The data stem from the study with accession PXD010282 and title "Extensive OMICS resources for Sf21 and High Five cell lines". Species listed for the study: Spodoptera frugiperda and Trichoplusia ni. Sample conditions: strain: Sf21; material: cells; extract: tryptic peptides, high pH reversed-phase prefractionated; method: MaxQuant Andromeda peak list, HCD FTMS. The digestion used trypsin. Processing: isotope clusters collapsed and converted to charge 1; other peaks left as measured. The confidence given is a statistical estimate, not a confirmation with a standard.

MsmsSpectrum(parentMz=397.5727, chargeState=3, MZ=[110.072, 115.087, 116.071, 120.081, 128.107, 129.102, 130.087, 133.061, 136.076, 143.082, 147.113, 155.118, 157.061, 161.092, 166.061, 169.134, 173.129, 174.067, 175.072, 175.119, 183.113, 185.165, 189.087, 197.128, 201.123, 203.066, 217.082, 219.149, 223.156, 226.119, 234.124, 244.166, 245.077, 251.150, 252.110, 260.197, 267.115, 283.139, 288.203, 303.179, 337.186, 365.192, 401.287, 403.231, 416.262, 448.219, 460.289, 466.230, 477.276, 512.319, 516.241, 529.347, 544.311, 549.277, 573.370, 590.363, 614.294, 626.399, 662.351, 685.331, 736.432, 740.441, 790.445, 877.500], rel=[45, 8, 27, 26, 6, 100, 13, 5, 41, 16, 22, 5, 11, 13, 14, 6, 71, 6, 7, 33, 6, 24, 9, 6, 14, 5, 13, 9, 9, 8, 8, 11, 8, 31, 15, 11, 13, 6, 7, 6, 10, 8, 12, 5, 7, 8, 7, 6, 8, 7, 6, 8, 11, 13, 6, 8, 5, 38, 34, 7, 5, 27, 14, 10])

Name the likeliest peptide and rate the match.
TVIHNPQIIR
Posterior probability: 0.99
Other possibilities: none

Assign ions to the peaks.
{"110.072": "immonium H", "173.129": "a2", "175.119": "y1", "183.113": "b2-H2O", "201.123": "b2", "288.203": "y2", "365.192": "internal IHN", "401.287": "y3", "512.319": "y4-NH3", "529.347": "y4", "626.399": "y5", "740.441": "y6", "877.500": "y7"}

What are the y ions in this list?
y1, y2, y3, y4, y5, y6 and y7.